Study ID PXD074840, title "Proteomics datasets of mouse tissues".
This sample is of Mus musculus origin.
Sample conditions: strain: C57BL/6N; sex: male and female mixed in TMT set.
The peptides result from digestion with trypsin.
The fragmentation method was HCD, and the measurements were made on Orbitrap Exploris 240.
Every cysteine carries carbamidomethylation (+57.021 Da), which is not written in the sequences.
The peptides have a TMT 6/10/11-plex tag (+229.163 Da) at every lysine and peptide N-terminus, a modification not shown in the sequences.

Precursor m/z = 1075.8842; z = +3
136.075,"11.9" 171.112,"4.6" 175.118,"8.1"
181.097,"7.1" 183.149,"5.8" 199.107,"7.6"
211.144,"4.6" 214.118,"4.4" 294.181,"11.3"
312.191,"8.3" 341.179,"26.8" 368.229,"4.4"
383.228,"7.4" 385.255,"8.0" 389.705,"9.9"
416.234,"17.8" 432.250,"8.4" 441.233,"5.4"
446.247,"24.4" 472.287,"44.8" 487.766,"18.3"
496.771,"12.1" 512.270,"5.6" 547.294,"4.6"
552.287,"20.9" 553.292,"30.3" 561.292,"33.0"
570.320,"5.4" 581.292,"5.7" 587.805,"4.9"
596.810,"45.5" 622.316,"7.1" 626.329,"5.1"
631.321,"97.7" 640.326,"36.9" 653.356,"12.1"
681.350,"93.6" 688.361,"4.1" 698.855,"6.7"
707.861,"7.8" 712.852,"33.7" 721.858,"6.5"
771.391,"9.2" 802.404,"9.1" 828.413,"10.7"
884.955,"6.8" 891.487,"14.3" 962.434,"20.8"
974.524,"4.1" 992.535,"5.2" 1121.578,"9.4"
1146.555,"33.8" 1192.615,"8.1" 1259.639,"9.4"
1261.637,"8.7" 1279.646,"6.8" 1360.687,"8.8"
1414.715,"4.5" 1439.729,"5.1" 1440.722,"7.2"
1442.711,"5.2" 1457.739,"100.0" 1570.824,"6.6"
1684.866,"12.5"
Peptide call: ADHQPLTEASYVNLPTIALCNTDSPLR
Chance of being right: 0.99
Runners-up: none
Chemical formula: C137[13C]4H226N37[15N]O46S | Mass error: -1.0 ppm | Intensity explained: 95% | From protein: Small ribosomal subunit protein uS2 (Rpsa, P14206) | Location: 129-155 | Taxon: Mus musculus | Residues whose order the peaks leave open: A1-D2, A18-L19, T22-D23, P25-L26
Ion assignments: 1457.739 -> y13; 631.321 -> b10-H2O++; 681.350 -> b4; 596.810 -> b9++; 472.287 -> y4; 640.326 -> b10++; 1146.555 -> y10; 712.852 -> b11-H2O++; 561.292 -> b8++; 553.292 -> b3; 341.179 -> b4++; 446.247 -> b6++; 552.287 -> b8-H2O++; 962.434 -> y8; 487.766 -> b7-H2O++; 416.234 -> b2; 891.487 -> b6; 1684.866 -> y15; 653.356 -> a4; 496.771 -> b7++; 136.075 -> Y immonium; 294.181 -> int PLT-H2O; 828.413 -> b13++; 389.705 -> b5++; 1259.639 -> y11; 1121.578 -> b8; 771.391 -> b12++; 802.404 -> y7; 1360.687 -> y12; 1261.637 -> b10-H2O; 312.191 -> int PLT; 1192.615 -> b9; 175.118 -> y1; 385.255 -> y3; 199.107 -> int PT; 383.228 -> int PTIA; 1440.722 -> y13-NH3; 181.097 -> int PT-H2O; 884.955 -> b14++; 1279.646 -> b10; 1570.824 -> y14; 721.858 -> b11++; 183.149 -> int PL-CO; 512.270 -> int PLTEA; 441.233 -> int PLTE; 1442.711 -> b11; 992.535 -> b7; 1439.729 -> y13-H2O; 587.805 -> b9-H2O++; 211.144 -> int PL; 171.112 -> int PT-CO; 1414.715 -> a11; 368.229 -> y3-NH3; 214.118 -> int VN; 688.361 -> y6; 974.524 -> b7-H2O